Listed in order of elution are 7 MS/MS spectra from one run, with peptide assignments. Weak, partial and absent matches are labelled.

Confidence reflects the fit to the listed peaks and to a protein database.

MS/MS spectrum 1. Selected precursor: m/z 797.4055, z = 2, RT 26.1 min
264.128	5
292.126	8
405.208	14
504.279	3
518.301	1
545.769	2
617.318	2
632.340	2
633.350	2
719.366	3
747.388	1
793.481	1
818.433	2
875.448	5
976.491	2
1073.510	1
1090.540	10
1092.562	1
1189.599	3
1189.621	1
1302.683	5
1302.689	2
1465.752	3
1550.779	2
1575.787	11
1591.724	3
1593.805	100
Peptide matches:
  [Carbamidomethyl]-AYLVNTGWNGTGKR [high, 90%]
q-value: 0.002
Measured neutral mass: 1592.796 Da
Fragment ions: 1593.805: prec, 405.208: b3, 1090.540: y10, 292.126: b2, 264.128: a2, 875.448: y8, 1189.599: y11, 1465.752: y13, 504.279: b4, 719.366: b6, 976.491: y9, 1302.689: y12, 632.340: y6, 818.433: y7, 545.769: y10++, 1073.510: y10-NH3, 518.301: y5

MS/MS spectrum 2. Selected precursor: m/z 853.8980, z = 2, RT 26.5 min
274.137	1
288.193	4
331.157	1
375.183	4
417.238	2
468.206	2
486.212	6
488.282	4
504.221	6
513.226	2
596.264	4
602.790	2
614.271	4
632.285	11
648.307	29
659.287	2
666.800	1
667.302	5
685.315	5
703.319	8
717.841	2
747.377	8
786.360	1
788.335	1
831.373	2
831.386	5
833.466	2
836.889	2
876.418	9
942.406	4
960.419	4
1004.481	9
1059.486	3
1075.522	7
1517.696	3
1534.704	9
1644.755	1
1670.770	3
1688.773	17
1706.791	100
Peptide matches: unknown
Measured neutral mass: 1705.781 Da

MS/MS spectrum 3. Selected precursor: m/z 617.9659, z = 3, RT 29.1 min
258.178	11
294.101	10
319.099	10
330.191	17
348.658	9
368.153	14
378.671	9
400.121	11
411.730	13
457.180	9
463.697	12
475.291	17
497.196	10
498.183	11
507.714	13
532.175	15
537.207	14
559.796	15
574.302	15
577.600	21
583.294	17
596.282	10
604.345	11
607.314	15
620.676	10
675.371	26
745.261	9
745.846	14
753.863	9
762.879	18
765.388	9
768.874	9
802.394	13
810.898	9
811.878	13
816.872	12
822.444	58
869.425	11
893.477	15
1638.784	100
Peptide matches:
  NVNTEC[Carbamidomethyl]QLAFAEATRK [very high, 99%]
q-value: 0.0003
Measured neutral mass: 1850.876 Da
Peptide ends: one end was not made by the enzyme
Fragment ions: 1638.784: y14, 822.444: y7, 675.371: y6, 762.879: y13++, 475.291: y4, 893.477: y8, 411.730: y7++, 869.425: y15++, 604.345: y5, 753.863: y13-H2O++, 810.898: y14-H2O++

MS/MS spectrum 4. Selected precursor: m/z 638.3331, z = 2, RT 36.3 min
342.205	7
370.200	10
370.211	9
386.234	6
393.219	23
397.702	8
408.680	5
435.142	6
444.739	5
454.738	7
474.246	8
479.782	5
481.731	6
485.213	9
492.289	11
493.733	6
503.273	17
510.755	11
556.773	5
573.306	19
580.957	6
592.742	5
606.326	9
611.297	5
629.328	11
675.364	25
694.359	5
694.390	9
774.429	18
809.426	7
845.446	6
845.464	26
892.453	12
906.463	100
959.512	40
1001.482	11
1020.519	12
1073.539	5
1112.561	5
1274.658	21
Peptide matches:
  LAMNAVTAAGIDK with an M+1 precursor [moderate, 80%]
  LAMN[Deamidated]AVTAAGIDK [very low, 10%]
Deamidation and a 13C precursor both add about 1 Da.
Measured neutral mass: 1274.652 Da (M+1 peak)
Fragment ions, assuming the first: 959.512: y10, 845.464: y9, 675.364: y7, 1274.658: prec, 774.429: y8, 503.273: y5, 629.328: prec-NH3++, 1073.539: y11-NH3

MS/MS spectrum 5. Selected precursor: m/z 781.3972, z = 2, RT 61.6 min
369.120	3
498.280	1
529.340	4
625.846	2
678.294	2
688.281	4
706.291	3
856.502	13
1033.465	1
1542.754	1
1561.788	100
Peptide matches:
  C[Pyro-carbamidomethyl]PAGISHPMVGLLAR [low, 40%]
Measured neutral mass: 1560.780 Da
Fragment ions: 1561.788: prec, 856.502: y8, 529.340: y5, 688.281: b7-H2O, 706.291: b7, 369.120: b4, 678.294: a7, 625.846: y12++, 1033.465: b10

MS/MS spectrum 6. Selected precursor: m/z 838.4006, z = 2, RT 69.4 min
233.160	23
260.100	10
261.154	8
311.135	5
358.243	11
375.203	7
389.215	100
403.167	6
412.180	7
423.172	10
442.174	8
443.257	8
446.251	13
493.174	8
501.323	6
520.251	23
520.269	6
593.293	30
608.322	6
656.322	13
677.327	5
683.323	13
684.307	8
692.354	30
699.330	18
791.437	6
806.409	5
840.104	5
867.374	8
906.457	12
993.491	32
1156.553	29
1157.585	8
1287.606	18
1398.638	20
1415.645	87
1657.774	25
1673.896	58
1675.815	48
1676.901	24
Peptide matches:
  FIQMYSDVVM[Oxidation]E[Methyl]VGK [high, 85%]
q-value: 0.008
Measured neutral mass: 1674.787 Da
Fragment ions: 389.215: b3, 1415.645: y12, 993.491: y9, 692.354: y6, 593.293: y5, 1156.553: y10, 520.251: b4, 1398.638: y12-NH3, 699.330: y12-H2O++, 1287.606: y11, 683.323: b5, 906.457: y8, 867.374: b7-H2O, 791.437: y7, 806.409: prec-CH4SO++

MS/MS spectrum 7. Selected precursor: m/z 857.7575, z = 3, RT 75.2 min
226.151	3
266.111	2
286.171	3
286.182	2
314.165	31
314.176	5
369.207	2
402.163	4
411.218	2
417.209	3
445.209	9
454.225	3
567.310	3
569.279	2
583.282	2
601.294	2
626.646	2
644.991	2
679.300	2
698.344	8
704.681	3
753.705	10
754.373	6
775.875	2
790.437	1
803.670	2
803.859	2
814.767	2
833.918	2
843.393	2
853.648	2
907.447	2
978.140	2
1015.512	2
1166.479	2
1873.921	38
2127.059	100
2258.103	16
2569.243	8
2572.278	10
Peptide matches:
  AELMPGVPQVGVFDTAFHQTMPAK [low, 60%]
Measured neutral mass: 2570.251 Da
Fragment ions: 2127.059: y20, 1873.921: y17, 2258.103: y21, 445.209: b4, 698.344: b7, 314.176: b3, 286.171: a3, 1015.512: y19++

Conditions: Proteolysis: trypsin.